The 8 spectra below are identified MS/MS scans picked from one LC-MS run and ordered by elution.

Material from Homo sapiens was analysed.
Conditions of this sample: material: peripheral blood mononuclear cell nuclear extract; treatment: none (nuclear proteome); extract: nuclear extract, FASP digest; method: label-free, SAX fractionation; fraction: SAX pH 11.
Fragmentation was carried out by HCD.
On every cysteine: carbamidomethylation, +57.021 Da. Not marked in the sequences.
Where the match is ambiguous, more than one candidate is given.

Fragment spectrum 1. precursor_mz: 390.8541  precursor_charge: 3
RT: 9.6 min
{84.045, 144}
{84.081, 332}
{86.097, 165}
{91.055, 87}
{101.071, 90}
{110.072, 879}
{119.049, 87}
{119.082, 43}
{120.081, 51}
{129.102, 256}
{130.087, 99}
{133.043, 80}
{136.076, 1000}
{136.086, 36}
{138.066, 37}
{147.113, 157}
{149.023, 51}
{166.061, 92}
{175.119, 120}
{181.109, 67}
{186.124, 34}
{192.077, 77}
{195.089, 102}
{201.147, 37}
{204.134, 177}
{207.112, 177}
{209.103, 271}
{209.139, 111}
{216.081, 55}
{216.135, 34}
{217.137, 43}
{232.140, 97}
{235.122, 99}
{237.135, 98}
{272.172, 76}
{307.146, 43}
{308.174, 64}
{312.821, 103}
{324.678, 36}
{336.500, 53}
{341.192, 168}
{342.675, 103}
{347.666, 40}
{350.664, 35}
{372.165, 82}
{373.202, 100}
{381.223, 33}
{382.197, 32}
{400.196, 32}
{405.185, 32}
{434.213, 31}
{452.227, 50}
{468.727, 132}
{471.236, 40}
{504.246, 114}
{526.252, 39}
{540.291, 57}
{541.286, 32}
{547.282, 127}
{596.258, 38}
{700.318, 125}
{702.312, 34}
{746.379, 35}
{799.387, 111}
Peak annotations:
y1	147.113
y2	204.134
y3	341.192
y5	540.291
y6	700.318
y6^2	350.664
y7	799.387
y7^2	400.196
y8^2	468.727
y8^3	312.821
y9^2	504.246
y9^3	336.500
b3	372.165
b4	471.236
y1-H2O	129.102
y1-NH3	130.087
y2-H2O	186.124
y4-NH3	452.227
a2	207.112
int(AH-CO)	181.109
int(HG)	195.089
int(AH)	209.103
int(HV-CO)	209.139
int(HV)	237.135
int(AHV)	308.174
Imm-Q-NH3	84.045
Imm-K-NH3	84.081
Imm-Q	101.071
Imm-H	110.072
Imm-C(cam)	133.043
Imm-Y	136.076
Best candidate: YAHVCAQHGK, almost certain, 99%
Modified residues: only the fixed ones
Calculated mass: 1169.5400 Da
Precursor mass error: +0.4 ppm
Matched intensity: 72%
Observed mass: 1169.540 Da

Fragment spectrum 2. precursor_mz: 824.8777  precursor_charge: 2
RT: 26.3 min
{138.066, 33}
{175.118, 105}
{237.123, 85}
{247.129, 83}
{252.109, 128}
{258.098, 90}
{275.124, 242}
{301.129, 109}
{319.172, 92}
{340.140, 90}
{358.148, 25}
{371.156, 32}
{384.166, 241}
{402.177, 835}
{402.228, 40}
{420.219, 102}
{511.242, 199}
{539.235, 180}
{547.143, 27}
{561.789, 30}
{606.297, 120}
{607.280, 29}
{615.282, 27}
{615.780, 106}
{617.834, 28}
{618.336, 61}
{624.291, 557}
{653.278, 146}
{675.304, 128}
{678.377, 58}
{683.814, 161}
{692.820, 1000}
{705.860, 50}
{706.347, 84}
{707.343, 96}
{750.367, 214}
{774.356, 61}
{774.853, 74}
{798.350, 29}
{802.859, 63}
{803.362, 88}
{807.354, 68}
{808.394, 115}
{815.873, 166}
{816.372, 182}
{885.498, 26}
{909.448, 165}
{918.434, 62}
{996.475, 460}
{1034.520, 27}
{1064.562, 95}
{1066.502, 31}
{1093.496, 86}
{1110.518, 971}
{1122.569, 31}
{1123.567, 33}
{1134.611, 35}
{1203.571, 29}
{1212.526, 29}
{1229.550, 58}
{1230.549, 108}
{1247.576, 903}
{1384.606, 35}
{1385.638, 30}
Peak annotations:
y1	175.118
y3	319.172
y4	420.219
y5	606.297
y6	707.343
y7	808.394
y8	909.448
y9	996.475
y10	1110.518
y11	1247.576
y11^2	624.291
y12^2	692.820
y13^2	774.356
b3	402.177
b4	539.235
b5	653.278
y10-NH3	1093.496
y11-NH3	1230.549
y11-NH3^2	615.780
y12-H2O^2	683.814
b3-H2O	384.166
a2	237.123
a4	511.242
precursor-H2O^2	815.873
int(HH-CO)	247.129
int(HN)	252.109
int(HH)	275.124
int(YH)	301.129
y13^2 13C	774.853
precursor-H2O^2 13C	816.372
Best candidate: TYHHNSTTTWTGSR, almost certain, 99%
Modified residues: none
Calculated mass: 1647.7390 Da
Precursor mass error: +1.1 ppm
Matched intensity: 81%
Observed mass: 1647.741 Da

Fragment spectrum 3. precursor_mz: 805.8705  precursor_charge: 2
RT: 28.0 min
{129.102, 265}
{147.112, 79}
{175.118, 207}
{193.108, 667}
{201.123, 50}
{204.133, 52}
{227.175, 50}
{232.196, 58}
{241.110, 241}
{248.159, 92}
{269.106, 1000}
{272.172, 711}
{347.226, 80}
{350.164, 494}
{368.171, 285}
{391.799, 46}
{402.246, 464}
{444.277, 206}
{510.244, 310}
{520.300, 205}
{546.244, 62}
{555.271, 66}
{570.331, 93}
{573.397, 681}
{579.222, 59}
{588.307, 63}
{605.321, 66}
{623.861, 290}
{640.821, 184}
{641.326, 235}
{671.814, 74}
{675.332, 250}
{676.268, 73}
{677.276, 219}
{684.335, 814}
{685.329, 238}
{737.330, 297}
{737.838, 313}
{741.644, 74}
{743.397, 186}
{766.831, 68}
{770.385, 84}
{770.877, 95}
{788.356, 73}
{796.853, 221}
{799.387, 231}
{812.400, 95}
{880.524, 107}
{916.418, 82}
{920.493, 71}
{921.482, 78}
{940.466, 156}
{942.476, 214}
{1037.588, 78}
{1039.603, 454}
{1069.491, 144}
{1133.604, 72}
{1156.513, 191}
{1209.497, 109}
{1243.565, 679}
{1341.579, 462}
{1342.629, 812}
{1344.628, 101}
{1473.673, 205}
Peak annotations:
y1	175.118
y3	402.246
y5	588.307
y6	675.332
y7	812.400
y8	940.466
y9	1069.491
y10	1156.513
y11	1243.565
y12	1342.629
y12^2	671.814
y13	1473.673
y13^2	737.330
b2	269.106
b3	368.171
b11	1209.497
b3-H2O	350.164
a2	241.110
precursor-H2O^2	796.853
y13^2 13C	737.838
Best candidate: HMVSSEQHSADLNR, almost certain, 99%
Modified residues: none
Calculated mass: 1609.7267 Da
Precursor mass error: -0.2 ppm
Matched intensity: 43%
Observed mass: 1609.726 Da

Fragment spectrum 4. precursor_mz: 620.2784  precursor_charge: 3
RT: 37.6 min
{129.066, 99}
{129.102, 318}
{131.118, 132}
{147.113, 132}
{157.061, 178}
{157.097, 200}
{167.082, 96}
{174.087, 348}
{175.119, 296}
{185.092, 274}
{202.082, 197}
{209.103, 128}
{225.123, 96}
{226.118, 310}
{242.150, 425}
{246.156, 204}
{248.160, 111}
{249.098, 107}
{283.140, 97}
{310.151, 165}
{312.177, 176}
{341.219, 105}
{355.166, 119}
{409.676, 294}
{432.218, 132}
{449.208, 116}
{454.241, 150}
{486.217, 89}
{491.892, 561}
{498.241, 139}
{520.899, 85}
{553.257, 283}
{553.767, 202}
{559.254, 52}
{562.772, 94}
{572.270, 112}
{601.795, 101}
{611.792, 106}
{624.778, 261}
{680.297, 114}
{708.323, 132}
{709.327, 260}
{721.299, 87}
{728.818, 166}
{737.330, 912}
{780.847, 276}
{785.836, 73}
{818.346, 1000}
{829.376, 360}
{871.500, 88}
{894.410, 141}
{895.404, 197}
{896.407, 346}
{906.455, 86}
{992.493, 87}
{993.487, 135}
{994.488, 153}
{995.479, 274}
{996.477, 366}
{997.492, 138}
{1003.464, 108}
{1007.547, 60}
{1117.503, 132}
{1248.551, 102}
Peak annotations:
y1	175.119
y2	246.156
y4	432.218
y6	721.299
y7	818.346
y7^2	409.676
y9	1003.464
y10	1117.503
y10^2	559.254
y11	1248.551
y11^2	624.778
y13^2	737.330
y14^2	780.847
y14^3	520.899
y15^2	829.376
b2	202.082
y12-NH3^2	680.297
y13-NH3^2	728.818
a2	174.087
Best candidate: NSPSPQMNGKPCEGEAR, almost certain, 99%
Modified residues: only the fixed ones
Calculated mass: 1857.8098 Da
Precursor mass error: +1.9 ppm
Matched intensity: 40%
Observed mass: 1857.813 Da

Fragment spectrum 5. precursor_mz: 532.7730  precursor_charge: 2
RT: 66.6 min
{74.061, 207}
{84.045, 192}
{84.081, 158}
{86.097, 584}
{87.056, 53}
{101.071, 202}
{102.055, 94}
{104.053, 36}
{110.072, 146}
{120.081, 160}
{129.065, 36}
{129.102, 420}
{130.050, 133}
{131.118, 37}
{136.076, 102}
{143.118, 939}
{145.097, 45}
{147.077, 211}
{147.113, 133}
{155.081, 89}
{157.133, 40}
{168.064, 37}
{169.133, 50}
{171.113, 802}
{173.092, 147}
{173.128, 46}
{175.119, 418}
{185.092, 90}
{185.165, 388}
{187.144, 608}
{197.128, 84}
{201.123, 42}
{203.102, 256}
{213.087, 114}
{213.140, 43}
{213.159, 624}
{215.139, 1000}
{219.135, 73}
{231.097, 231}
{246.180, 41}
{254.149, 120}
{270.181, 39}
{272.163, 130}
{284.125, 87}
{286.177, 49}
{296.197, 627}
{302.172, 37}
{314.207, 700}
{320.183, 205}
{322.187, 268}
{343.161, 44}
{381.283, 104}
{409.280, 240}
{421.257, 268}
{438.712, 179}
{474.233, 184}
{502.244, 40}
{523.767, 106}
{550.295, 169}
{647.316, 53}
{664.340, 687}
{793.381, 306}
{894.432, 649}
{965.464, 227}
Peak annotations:
y1	175.119
y2	322.187
y3	421.257
y4	550.295
y5	664.340
y6	793.381
y7	894.432
y8	965.464
b2	171.113
b3	272.163
y5-NH3	647.316
y7-H2O^2	438.712
y8-H2O^2	474.233
b3-H2O	254.149
a2	143.118
precursor-H2O^2	523.767
int(NEV)	343.161
Imm-T	74.061
Imm-E-H2O	84.045
Imm-N	87.056
Imm-E	102.055
Imm-F	120.081
Best candidate: VATENEVFR, almost certain, 99%
Modified residues: none
Calculated mass: 1063.5298 Da
Precursor mass error: +1.5 ppm
Matched intensity: 43%
Observed mass: 1063.531 Da

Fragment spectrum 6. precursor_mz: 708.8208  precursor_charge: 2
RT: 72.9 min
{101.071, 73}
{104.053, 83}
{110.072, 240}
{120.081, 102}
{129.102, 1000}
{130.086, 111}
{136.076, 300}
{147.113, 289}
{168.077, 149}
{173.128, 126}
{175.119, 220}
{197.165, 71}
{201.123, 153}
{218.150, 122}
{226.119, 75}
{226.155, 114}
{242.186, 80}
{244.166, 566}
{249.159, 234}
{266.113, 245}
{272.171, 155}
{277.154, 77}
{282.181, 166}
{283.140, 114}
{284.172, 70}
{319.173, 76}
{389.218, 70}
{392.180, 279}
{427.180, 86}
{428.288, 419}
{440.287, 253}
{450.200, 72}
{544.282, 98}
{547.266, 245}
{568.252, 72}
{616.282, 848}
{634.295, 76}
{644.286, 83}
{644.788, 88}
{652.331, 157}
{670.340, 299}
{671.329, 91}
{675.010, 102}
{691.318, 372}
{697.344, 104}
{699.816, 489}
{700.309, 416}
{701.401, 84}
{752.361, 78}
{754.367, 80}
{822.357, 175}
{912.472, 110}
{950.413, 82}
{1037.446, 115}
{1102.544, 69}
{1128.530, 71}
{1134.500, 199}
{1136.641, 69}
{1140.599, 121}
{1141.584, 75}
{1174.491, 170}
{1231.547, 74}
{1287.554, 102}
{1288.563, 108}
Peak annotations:
y1	175.119
y3	319.173
y5	547.266
y6	634.295
y7	691.318
y8	822.357
y9	950.413
y10	1037.446
y11	1134.500
y12	1231.547
y12^2	616.282
y13	1288.563
y13^2	644.788
b3	283.140
b2-H2O	168.077
b3-NH3	266.113
b5-NH3	450.200
a1	101.071
precursor-H2O^2	699.816
precursor-NH3^2	700.309
Imm-M	104.053
Best candidate: QGPPSQMGSPMGSR, almost certain, 99%
Modified residues: none
Calculated mass: 1415.6286 Da
Precursor mass error: -1.1 ppm
Matched intensity: 38%
Observed mass: 1415.627 Da

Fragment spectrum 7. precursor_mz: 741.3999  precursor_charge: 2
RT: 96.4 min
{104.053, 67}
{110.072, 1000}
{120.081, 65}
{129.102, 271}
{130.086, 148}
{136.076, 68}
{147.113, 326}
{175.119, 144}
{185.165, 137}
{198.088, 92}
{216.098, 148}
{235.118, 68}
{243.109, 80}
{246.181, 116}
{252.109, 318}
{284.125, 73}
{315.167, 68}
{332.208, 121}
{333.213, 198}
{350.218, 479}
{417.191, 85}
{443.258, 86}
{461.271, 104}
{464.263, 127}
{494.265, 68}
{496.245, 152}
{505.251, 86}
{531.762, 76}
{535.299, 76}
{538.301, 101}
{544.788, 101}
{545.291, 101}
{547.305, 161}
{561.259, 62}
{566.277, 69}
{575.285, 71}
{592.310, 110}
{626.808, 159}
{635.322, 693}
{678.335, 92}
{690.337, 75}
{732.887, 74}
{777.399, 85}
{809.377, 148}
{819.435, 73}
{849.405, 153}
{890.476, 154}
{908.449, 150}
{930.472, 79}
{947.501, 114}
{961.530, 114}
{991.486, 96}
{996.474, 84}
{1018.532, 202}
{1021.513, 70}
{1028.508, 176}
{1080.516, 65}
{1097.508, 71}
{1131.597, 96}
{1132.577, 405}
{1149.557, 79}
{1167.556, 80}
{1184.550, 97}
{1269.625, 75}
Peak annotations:
y1	147.113
y2	246.181
y3	333.213
y4	461.271
y5	592.310
y7	819.435
y8	947.501
y9	1018.532
y10	1132.577
y11	1269.625
y11^2	635.322
b3	350.218
b4	464.263
b5	535.299
b7	777.399
b8	890.476
y1-H2O	129.102
y1-NH3	130.086
y4-H2O	443.258
y8-NH3	930.472
y11-NH3^2	626.808
b3-H2O	332.208
a2	185.165
precursor-NH3^2	732.887
int(QS-H2O)	198.088
int(QS)	216.098
int(QN)	243.109
int(HN)	252.109
int(QSV)	315.167
Imm-M	104.053
Imm-H	110.072
Best candidate: LVHNAQNLMQSVK, almost certain, 99%
Modified residues: none
Calculated mass: 1480.7820 Da
Precursor mass error: +2.2 ppm
Matched intensity: 66%
Observed mass: 1480.785 Da

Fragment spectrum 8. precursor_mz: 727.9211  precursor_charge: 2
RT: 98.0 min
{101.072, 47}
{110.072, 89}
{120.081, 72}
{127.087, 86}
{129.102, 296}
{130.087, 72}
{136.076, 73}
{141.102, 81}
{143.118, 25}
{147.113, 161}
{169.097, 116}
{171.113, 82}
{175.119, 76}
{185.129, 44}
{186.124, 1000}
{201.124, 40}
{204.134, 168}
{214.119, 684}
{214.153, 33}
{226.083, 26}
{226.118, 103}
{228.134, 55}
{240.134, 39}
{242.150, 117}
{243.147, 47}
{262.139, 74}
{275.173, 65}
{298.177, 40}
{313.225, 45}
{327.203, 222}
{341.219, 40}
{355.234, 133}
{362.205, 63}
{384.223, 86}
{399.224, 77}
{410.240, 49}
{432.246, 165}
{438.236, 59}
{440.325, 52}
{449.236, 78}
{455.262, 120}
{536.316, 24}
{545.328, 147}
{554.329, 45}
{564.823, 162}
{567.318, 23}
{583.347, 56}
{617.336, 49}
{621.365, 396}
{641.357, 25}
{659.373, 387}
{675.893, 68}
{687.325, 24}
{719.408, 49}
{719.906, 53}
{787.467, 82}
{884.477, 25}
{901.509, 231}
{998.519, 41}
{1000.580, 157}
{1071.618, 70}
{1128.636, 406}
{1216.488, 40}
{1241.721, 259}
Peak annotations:
y1	147.113
y2	204.134
y3	275.173
y4	362.205
y5	449.236
y7	659.373
y8	787.467
y9	901.509
y10	1000.580
y11	1071.618
y11^2	536.316
y12	1128.636
y12^2	564.823
y13	1241.721
y13^2	621.365
b2	214.119
b3	327.203
b4	384.223
b5	455.262
b6	554.329
y1-H2O	129.102
y1-NH3	130.087
y7-H2O	641.357
y9-NH3	884.477
b5-NH3	438.236
a2	186.124
precursor-NH3^2	719.408
int(LG-CO)	143.118
int(LG)	171.113
int(LS)	201.124
int(GAV)	228.134
int(LGA)	242.150
int(NK)	243.147
int(PLS)	298.177
int(VLGA)	341.219
precursor-NH3^2 13C	719.906
Best candidate: NVLGAVNKPLSSAGK, almost certain, 99%
Modified residues: none
Calculated mass: 1453.8253 Da
Precursor mass error: +1.6 ppm
Matched intensity: 75%
Observed mass: 1453.828 Da